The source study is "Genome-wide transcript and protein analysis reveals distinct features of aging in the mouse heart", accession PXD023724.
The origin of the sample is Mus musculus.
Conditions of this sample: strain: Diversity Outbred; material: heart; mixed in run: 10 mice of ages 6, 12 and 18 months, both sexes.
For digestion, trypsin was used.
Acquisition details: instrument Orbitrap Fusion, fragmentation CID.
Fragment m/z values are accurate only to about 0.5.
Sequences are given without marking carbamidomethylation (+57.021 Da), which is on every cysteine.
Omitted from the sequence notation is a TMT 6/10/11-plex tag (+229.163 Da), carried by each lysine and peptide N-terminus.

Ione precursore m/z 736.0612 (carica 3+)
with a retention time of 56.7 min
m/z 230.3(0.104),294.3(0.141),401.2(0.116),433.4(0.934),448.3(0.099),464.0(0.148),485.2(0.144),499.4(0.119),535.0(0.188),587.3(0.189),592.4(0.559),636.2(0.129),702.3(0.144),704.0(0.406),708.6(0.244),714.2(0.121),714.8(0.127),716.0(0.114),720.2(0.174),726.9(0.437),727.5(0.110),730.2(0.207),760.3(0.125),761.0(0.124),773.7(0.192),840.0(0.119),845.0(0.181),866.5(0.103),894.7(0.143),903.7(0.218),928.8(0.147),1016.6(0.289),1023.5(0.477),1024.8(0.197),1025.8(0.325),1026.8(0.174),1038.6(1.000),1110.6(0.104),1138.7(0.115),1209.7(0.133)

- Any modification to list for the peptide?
  No, none to report.

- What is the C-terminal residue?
  Residue: arginine (R).

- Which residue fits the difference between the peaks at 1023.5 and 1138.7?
  The gap comes to 115.2. The residue that fits is aspartate (D), residue mass 115.0.

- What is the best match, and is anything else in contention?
    KPQNAADSYSWVPER	very strong

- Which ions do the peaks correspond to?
  b(1)²⁺ = 294.3, y(3) = 401.2, b(4)²⁺ = 464.0, b(5)²⁺ = 499.4, b(6)²⁺ = 535.0, b(1) = 587.3, b(7)²⁺ = 592.4, b(8)²⁺ = 636.2, b(9)-H2O²⁺ = 708.6, precursor-H2O³⁺ = 730.2, b(10)²⁺ = 761.0, y(6) = 773.7, b(11)-H2O²⁺ = 845.0, b(12)-H2O²⁺ = 894.7, b(12)²⁺ = 903.7, b(14)²⁺ = 1016.6, y(8) = 1023.5, y(9) = 1138.7, y(10) = 1209.7

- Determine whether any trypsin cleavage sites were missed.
  Zero.

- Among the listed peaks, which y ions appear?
  y3, y6, y8, y9 and y10.

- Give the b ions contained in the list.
  b1, b4, b5, b6, b7, b8, b10, b12 and b14.

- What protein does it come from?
  Complement component C1q receptor (Cd93, O89103), residues 612 to 626.